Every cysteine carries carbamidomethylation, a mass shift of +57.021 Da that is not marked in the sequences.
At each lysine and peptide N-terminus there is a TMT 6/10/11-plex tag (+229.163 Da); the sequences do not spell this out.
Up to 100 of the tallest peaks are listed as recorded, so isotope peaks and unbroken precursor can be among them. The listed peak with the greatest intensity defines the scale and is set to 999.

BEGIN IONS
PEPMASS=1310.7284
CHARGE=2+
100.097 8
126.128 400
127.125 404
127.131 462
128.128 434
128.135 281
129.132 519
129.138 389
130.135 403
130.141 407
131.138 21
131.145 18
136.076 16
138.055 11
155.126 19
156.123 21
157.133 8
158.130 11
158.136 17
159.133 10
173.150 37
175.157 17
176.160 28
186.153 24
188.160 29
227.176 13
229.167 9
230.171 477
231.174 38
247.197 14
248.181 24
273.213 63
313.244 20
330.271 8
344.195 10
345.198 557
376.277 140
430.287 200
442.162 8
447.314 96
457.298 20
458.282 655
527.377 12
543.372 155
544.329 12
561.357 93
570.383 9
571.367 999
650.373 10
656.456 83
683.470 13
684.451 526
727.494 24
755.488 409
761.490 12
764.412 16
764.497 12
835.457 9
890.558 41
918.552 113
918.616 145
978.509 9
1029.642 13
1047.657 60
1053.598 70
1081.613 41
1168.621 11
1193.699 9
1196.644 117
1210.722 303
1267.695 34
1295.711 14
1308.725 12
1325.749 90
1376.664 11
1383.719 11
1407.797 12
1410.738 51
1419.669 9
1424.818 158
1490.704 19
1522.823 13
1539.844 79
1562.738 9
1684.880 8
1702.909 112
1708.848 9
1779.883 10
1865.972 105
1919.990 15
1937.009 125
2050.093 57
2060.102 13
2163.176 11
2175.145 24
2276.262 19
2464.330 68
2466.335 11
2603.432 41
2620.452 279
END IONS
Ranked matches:
* DLLIAYYDVDYEKNAK: 99%
Modifications: only the fixed ones | Elemental formula: C113[13C]12H193N22[15N]3O35 | Calculated mass: 2619.4405 Da | Precursor mass error: +0.7 ppm | Matched intensity: 93% | Protein match: Protein disulfide-isomerase A3 (PDIA3, P30101) | Location: 259-274
Assignments: y1 +K 376.277, y2 +A 447.314, y3 +N 561.357, y4 +K 918.616, y5 +E 1047.657, y6 +Y 1210.722, y7 +D 1325.749, y8 +V 1424.818, y9 +D 1539.844, y10 +Y 1702.909, y11 +Y 1865.972, y12 +A 1937.009, y13 +I 2050.093, y14 +L 2163.176, y15 +L 2276.262, b1 +D 345.198, b2 +L 458.282, b3 +L 571.367, b4 +I 684.451, b5 +A 755.488, b6 +Y 918.552, b7 +Y 1081.613, b8 +D 1196.644, b9 +V 1295.711, b10 +D 1410.738, b13 +YEK 2060.102, y3-NH3 544.329, y5-H2O 1029.642, y6-NH3 1193.699, y7-NH3 1308.725, y8-NH3 1407.797, y9-NH3 1522.823, y12-NH3 1919.990, a2 430.287, a3 543.372, a4 656.456, a5 727.494, a6 890.558, precursor 2620.452, LL internal 227.176, YYD internal 442.162, YEK internal 650.373, YEKN internal 764.412, imm(Y) 136.076, tag ion 230.171, reporter ion 126.128, reporter ion 127.125, reporter ion 127.131, reporter ion 128.128, reporter ion 128.135, reporter ion 129.132, reporter ion 129.138, reporter ion 130.135, reporter ion 130.141, reporter ion 131.138, reporter ion 131.145, tag ion isotope 231.174

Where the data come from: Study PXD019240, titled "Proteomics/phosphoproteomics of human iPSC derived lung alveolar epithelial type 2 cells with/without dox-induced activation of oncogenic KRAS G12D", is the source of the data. The specimen is from Homo sapiens. Experimental condition: strain: iPSC line with NKX2-1 GFP and SFTPC tdTomato reporters; material: iPSC-derived alveolar epithelial type 2 cells; genotype: doxycycline-inducible KRAS G12D in AAVS1; extract: whole proteome; tmt mix: doxycycline vs vehicle. Proteins were subjected to digestion with trypsin. Tandem mass spectra were obtained on Q Exactive HF-X. Peaks come from MaxQuant's processed lists, in which most multiply charged fragments are given as 1+.